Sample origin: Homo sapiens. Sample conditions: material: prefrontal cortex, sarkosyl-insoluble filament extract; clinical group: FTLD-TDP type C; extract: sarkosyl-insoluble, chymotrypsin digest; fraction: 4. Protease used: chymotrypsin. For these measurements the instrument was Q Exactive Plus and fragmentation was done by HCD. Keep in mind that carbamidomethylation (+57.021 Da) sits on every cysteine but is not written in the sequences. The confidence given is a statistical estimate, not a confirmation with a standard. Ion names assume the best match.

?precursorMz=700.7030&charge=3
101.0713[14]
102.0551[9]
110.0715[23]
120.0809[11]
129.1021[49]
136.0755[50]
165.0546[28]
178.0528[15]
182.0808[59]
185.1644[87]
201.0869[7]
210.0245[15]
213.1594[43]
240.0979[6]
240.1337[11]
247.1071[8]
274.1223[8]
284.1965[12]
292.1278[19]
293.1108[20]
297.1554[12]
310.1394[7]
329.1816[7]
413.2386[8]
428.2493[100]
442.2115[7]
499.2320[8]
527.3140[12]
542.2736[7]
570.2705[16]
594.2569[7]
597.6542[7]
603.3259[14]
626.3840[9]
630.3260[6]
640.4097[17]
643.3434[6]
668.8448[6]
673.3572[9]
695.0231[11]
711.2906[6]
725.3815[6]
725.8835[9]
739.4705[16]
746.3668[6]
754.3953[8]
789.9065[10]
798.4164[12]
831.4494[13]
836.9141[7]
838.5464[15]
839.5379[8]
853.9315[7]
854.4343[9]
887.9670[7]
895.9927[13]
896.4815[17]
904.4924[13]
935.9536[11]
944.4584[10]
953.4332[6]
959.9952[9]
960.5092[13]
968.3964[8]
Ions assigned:
y1 +Y	182.0808
y2 +Q	310.1394
b2 +LV	213.1594
b3 +A	284.1965
b4 +E	413.2386
b7 +KVV	739.4705
b8 +V	838.5464
b16^2	895.9927
y2-H2O	292.1278
y2-NH3	293.1108
y16-NH3^2	935.9536
a2	185.1644
precursor-NH3^3	695.0231
AE internal	201.0869
AEK internal	329.1816
VAEK internal	428.2493
Q immonium	101.0713
E immonium	102.0551
H immonium	110.0715
Y immonium	136.0755
Assignment: LVAEKVVVITKHNDDEQY
Estimated confidence: very strong, 99%
Could also be: none found
Modified residues: none
Formula: C93H150N24O31
Calculated mass: 2099.0899 Da
Precursor mass error: -1.3 ppm
Explained intensity: 53%
Cleavages seen: 7 of 17
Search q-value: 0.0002
Protein's organism: Homo sapiens
Precursor neutral mass: 2099.087 Da